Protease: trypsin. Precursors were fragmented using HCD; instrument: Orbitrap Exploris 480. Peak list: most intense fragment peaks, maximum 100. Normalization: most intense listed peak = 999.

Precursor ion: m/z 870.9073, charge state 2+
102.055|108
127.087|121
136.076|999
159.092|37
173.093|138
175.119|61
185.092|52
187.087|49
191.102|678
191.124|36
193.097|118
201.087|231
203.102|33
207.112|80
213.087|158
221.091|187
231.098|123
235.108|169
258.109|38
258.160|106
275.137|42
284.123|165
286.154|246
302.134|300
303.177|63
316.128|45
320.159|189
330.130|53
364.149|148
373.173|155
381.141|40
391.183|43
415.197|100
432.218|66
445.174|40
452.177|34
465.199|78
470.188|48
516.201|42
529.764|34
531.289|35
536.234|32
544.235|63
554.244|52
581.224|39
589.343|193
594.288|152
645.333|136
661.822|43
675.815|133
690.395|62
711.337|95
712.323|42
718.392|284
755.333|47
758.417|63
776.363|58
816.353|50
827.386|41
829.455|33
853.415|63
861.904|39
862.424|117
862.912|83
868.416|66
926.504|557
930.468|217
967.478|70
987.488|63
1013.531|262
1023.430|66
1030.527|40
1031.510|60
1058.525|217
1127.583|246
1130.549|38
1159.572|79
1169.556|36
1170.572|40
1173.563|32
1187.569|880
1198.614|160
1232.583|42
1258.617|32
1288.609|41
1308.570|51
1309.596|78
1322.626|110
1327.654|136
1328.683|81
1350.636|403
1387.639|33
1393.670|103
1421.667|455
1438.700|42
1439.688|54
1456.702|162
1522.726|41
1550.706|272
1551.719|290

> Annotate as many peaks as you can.
102.055 immonium E, 136.076 immonium Y, 173.093 y2-H2O, 185.092 internal PD-CO, 191.102 y2, 193.097 a2, 201.087 internal AE, 203.102 internal ET-CO, 207.112 internal YA-CO, 213.087 internal PD, 221.091 b2, 231.098 internal ET, 235.108 internal YA, 258.109 internal GAE, 302.134 y3-H2O, 320.159 b3, 364.149 internal AEY, 373.173 y4-H2O, 391.183 y4, 465.199 internal YAET, 470.188 internal PDGAE, 529.764 b10 2+, 536.234 y5-H2O, 554.244 y5, 589.343 b5, 594.288 b11 2+, 675.815 b12 2+, 690.395 a6, 711.337 b13 2+, 718.392 b6, 861.904 parent-H2O 2+, 930.468 b8, 987.488 b9, 1023.430 y10, 1030.527 a10, 1058.525 b10, 1159.572 a11, 1169.556 b11-H2O, 1187.569 b11, 1308.570 y12, 1350.636 b12, 1393.670 a13, 1421.667 b13, 1550.706 b14, 1551.719 b14 M+1

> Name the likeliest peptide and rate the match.
GYVLREPDGAEYAETA
Conf.: 0.99
Other contenders: nothing close

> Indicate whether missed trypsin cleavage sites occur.
missed=1; after R5.